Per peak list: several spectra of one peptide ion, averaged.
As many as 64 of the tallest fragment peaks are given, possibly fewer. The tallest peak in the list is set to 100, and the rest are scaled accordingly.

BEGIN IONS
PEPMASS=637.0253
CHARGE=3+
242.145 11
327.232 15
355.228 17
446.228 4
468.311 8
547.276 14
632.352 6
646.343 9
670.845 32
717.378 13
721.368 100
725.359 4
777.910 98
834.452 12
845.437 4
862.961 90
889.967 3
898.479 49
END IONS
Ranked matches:
1. IAGLITGRPNAQAVTVDGR (prob. 99%)
PTMs: none
Calculated mass: 1908.0541 Da
From protein: Phenylalanine/tyrosine ammonia-lyase (PAL1, Q8VXG7)
Location: 199-217
Species: Zea mays
Ion assignments:
446.228 → y4
547.276 → y5
646.343 → y6
717.378 → y7
845.437 → y8
670.845 → y13^2
721.368 → y14^2
777.910 → y15^2
834.452 → y16^2
862.961 → y17^2
898.479 → y18^2
242.145 → b3
355.228 → b4
468.311 → b5
632.352 → b13^2
889.967 → y18-NH3^2
327.232 → a4

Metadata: The biological source of the sample is Zea mays. For these spectra the fragmentation method was CID.